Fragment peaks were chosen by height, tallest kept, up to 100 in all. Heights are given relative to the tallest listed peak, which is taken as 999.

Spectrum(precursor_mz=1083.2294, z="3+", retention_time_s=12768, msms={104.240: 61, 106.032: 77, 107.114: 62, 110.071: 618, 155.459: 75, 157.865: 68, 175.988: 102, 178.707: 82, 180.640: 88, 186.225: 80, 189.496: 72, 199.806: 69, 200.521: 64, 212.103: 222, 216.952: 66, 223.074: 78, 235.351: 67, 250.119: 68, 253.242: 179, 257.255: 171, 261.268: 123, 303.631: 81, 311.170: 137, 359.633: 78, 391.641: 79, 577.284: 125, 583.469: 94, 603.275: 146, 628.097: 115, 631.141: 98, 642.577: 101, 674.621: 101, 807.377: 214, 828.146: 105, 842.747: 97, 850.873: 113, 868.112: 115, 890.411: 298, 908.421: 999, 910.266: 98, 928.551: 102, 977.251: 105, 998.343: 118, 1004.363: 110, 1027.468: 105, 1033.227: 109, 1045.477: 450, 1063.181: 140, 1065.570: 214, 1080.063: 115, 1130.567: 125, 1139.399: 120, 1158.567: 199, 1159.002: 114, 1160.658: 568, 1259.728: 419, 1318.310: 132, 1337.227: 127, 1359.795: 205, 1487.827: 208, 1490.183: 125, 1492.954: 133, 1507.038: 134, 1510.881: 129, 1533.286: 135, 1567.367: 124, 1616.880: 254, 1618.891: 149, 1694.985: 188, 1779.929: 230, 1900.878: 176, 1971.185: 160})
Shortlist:
1. (+229.16)-MTDTETHIPNVYEEVVGVVNITTLTSR | good
PTMs: a TMT 6/10/11-plex tag on the N-terminus
Intensity explained: 47%
Bond coverage: 10 of 26
Residues the ladder does not order: M1-D3, T4-E5, P9-V11, E14-V15, G17-R27
Annotation: y11 at 1160.66; y12 at 1259.73; y14 at 1487.83; y15 at 1616.88; y16 at 1779.93; b3 at 577.28; b5 at 807.38; b6 at 908.42; b7 at 1045.48; b8 at 1158.57; b6-H2O at 890.41; b7-H2O at 1027.47; a8 at 1130.57; int(PN) at 212.10; int(PNV) at 311.17; int(PNVYE) at 603.28; immonium H at 110.07

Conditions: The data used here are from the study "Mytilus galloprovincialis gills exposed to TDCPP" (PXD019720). The biological source of the sample is Mytilus galloprovincialis. The sample: run type: fraction series; material: gills; mixed conditions: control, solvent control (acetone) and TDCPP 10 µg/L at 7 and 28 days; extract: high pH reversed-phase peptide fraction; fraction: fraction 7. Proteins were subjected to digestion with trypsin. The spectra were recorded on LTQ Orbitrap Elite.